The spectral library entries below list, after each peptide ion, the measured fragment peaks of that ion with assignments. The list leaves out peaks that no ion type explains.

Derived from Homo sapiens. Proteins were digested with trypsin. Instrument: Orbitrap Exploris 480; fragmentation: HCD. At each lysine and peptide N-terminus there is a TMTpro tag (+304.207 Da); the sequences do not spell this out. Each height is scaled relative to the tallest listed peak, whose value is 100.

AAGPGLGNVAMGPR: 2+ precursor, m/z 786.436
mz 112.0871 intensity 23 "immonium R-17";
mz 158.0927 intensity 16 "y1-17";
mz 175.1191 intensity 45 "y1";
mz 255.1452 intensity 31 "y2-17";
mz 272.1718 intensity 18 "y2";
mz 305.2146 intensity 56 "cleaved tag";
mz 312.1669 intensity 42 "y3-17";
mz 325.1874 intensity 11 "GPGL internal";
mz 329.1936 intensity 21 "y3";
mz 348.2569 intensity 46 "a1";
mz 376.2519 intensity 100 "b1";
mz 419.2928 intensity 12 "a2";
mz 439.2309 intensity 15 "PGLGN internal";
mz 443.2075 intensity 17 "y4-17";
mz 447.2887 intensity 45 "b2";
mz 460.2333 intensity 25 "y4";
mz 504.3103 intensity 35 "b3";
mz 531.2712 intensity 24 "y5";
mz 538.2986 intensity 15 "PGLGNV internal";
mz 630.3384 intensity 18 "y6";
mz 658.3841 intensity 38 "b5";
mz 727.3553 intensity 20 "y7-17";
mz 771.4693 intensity 15 "b6";
mz 801.4036 intensity 27 "y8";
mz 828.4910 intensity 13 "b7";
mz 942.5347 intensity 23 "b8";
mz 971.5131 intensity 13 "y10";
mz 1051.5336 intensity 12 "y11-17";
mz 1068.5618 intensity 49 "y11";
mz 1108.5538 intensity 15 "y12-17";
mz 1112.6399 intensity 9 "b10";
mz 1125.5825 intensity 59 "y12";
mz 1196.6208 intensity 66 "y13"
How sure: secure, 99%